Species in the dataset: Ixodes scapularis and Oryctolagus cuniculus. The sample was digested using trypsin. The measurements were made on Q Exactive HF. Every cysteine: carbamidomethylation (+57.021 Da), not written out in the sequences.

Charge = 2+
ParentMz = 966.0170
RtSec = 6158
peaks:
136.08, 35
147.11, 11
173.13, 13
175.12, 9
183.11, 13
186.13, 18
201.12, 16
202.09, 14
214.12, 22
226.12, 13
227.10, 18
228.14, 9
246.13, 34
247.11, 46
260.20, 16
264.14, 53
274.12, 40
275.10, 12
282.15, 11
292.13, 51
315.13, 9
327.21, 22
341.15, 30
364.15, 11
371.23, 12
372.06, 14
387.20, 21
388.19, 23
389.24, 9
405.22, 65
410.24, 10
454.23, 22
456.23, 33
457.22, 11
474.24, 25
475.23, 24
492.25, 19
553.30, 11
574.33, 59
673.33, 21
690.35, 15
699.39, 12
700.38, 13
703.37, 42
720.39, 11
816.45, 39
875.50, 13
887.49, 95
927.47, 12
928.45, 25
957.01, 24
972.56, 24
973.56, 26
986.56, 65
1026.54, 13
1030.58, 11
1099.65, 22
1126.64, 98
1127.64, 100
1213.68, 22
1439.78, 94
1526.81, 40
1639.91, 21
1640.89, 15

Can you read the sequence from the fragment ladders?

Charge 2+ and m/z 966.0170 put the neutral mass of the precursor at 1930.019 Da.

y series, C-terminal residue first, counted from water plus a proton (19.018):
y1 147.11: +128.09 = K
y2 260.20: +113.09 = L/I
y3 389.24: +129.04 = E
y5 574.33: +185.09 = possibly A + N, or G + Q
y6 703.37: +129.04 = E
y7 816.45: +113.08 = L/I
y8 887.49: +71.04 = A
y9 986.56: +99.07 = V
y10 1099.65: +113.09 = L/I
y11 1213.68: +114.03 = N
y13 1439.78: +226.10 = possibly E + P
y14 1526.81: +87.03 = S
y15 1639.91: +113.10 = L/I
From the last y ion up to MH+: 291.12 = possibly Q + Y

b series | from N-terminus | start H+ (1.007):
b2 292.13: +291.12 = possibly Q + Y
b3 405.22: +113.09 = L/I
b4 492.25: +87.03 = S

What the steps support is <gap 291.12>LS<gap 226.10>NLVALE<gap 185.09>ELK; they leave the rest open. L is written for L/I.

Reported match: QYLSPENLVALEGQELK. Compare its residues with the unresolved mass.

QY weighs 291.122, for the gap of 291.12.
PE weighs 226.095, for the gap of 226.10.
GQ weighs 185.080, for the gap of 185.09.
The whole peptide comes to 1930.005 Da, against 1930.019 measured.

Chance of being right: 0.99
Labelled peaks:
y8 887.49
y13 1439.78
b3 405.22
y9 986.56
y5 574.33
a2 264.14
b2 292.13
y6 703.37
b2-H2O 274.12
y14 1526.81
y7 816.45
Y immonium 136.08
PEN internal 341.15
b8-NH3 928.45
b4-H2O 474.24
precursor-H2O++ 957.01
b4-NH3 475.23
b3-NH3 388.19
y11 1213.68
NLV internal 327.21
PENL internal 454.23
y10 1099.65
b3-H2O 387.20
y15 1639.91
b4 492.25
PE internal 227.10
y2 260.20
LS internal 201.12
b9-H2O 1026.54
LS-H2O internal 183.11
LS-CO internal 173.13
y3-H2O 371.23
b2-NH3 275.10
PENLV internal 553.30
y1 147.11
y13++ 720.39
EGQ internal 315.13
NL internal 228.14
y3 389.24